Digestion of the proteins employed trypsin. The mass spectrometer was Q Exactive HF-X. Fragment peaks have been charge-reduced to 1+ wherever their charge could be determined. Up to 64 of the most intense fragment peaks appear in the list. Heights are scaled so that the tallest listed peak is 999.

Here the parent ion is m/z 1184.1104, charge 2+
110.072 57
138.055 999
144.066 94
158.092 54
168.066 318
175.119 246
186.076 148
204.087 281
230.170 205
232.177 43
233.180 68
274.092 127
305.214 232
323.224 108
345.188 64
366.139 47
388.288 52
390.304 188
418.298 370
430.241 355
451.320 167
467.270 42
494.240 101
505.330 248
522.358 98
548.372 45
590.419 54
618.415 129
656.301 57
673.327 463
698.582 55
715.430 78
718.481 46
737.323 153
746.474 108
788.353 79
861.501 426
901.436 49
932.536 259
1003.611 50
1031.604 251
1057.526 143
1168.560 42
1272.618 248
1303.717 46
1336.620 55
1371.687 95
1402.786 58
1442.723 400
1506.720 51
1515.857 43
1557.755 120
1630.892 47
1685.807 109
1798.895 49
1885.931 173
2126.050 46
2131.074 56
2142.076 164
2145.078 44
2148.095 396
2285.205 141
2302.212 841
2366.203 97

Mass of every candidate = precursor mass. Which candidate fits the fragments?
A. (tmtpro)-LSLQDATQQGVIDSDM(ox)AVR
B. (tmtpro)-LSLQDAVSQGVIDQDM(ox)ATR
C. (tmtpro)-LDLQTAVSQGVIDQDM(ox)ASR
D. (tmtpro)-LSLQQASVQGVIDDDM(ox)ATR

It's B: (tmtpro)-LSLQDAVSQGVIDQDM(ox)ATR.

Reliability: 0.99
Identified fragments: y1-17 (158.09); y1 (175.12); whole tag (305.21); a1 (390.30); b1 (418.30); y4-64 (430.24); y4 (494.24); b2 (505.33); a3 (590.42); b3 (618.42); y6-64 (673.33); a4 (718.48); y6 (737.32); b4 (746.47); y7-64 (788.35); b5 (861.50); y8-64 (901.44); b6 (932.54); a7 (1003.61); b7 (1031.60); y10-64 (1057.53); y12-64 (1272.62); b10 (1303.72); y12 (1336.62); y13-64 (1371.69); b11 (1402.79); y14-64 (1442.72); y14 (1506.72); b12 (1515.86); y15-64 (1557.76); b13 (1630.89); y16-64 (1685.81); y17-64 (1798.90); y18-64 (1885.93)